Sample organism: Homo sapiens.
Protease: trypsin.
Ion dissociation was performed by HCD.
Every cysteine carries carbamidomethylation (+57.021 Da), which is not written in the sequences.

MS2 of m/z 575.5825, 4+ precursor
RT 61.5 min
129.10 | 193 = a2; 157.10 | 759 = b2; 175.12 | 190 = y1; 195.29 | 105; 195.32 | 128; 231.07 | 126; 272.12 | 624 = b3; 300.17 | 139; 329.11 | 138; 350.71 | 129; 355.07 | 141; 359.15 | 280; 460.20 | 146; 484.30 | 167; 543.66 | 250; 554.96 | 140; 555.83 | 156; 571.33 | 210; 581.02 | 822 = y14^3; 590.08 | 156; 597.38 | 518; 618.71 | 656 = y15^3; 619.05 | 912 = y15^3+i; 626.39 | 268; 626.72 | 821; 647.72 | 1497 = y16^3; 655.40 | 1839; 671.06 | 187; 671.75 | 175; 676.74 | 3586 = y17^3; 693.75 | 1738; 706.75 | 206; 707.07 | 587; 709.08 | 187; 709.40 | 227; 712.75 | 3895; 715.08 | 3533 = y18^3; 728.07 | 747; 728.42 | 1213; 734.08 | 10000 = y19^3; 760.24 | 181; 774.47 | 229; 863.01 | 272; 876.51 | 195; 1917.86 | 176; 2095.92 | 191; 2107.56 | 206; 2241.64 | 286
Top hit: VGDSSLLIFVRVLRSHVM(ox)VR, 90%
Modifications: oxidation on M18
Formula: C102H175N31O27S
Monoisotopic mass: 2298.2994 Da
Intensity explained: 58%
Neutral mass: 2298.301 Da
Residues whose order the peaks leave open: L7-V19